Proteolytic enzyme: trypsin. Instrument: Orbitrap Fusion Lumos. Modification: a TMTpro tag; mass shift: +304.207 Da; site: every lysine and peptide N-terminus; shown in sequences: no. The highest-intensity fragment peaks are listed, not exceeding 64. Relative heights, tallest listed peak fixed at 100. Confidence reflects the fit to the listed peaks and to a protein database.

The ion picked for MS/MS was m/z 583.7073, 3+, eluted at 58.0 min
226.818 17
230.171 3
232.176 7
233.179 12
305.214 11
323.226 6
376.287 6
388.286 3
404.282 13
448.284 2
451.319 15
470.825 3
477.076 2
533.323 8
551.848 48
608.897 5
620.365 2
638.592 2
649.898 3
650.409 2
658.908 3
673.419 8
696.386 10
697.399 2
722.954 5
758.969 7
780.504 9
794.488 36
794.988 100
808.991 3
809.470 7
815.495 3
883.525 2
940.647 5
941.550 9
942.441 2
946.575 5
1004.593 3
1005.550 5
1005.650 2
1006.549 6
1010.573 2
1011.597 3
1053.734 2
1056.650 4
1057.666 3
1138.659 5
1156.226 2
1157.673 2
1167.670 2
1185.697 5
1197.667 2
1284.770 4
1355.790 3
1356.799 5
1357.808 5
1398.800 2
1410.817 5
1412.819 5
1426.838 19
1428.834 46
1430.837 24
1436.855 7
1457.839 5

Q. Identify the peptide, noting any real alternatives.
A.
#1 VEYLGKK [very strong, 98%]

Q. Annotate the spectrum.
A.
m/z 305.21: intact tag
m/z 376.29: a1
m/z 404.28: b1
m/z 451.32: y1
m/z 470.83: y3 2+
m/z 533.32: b2
m/z 608.90: y5 2+
m/z 649.90: b6 2+
m/z 673.42: y6 2+
m/z 696.39: b3
m/z 809.47: b4
m/z 940.65: y3
m/z 1053.73: y4